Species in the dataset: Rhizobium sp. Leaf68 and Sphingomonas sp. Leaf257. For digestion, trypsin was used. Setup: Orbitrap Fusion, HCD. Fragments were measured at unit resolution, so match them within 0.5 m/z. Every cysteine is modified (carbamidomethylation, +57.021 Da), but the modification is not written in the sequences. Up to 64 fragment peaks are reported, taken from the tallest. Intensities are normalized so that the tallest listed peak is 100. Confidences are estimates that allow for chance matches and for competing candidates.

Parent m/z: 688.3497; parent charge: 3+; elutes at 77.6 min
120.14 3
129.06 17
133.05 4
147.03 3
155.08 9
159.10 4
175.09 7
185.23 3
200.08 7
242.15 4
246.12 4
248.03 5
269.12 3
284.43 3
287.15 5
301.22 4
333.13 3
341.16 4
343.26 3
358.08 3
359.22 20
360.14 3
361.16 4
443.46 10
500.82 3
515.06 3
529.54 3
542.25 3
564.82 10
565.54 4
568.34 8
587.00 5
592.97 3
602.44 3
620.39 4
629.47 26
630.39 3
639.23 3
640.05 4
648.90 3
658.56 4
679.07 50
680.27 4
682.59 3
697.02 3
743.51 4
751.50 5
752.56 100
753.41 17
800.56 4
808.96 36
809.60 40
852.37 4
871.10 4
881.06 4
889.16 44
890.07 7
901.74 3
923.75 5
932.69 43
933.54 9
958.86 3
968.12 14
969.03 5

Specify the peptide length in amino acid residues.
A total of 19 residues.

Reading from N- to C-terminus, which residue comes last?
It is arginine (R).

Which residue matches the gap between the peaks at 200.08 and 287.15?
The observed gap, 87.07, agrees with the residue mass of serine (S), 87.03.

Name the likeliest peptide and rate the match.
* GAASCLFVEQDRAALDALR	almost certain, 99%

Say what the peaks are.
y1 175.09
y3 359.22
y8^2 443.46
y9^2 500.82
y10^2 564.82
y11^2 629.47
y12^2 679.07
y13^2 752.56
y14^2 808.96
y15^2 889.16
y16^2 932.69
y17^2 968.12
b2 129.06
b3 200.08
b4 287.15
b4-H2O 269.12
b6-H2O 542.25
imm. F 120.14
y3+i 360.14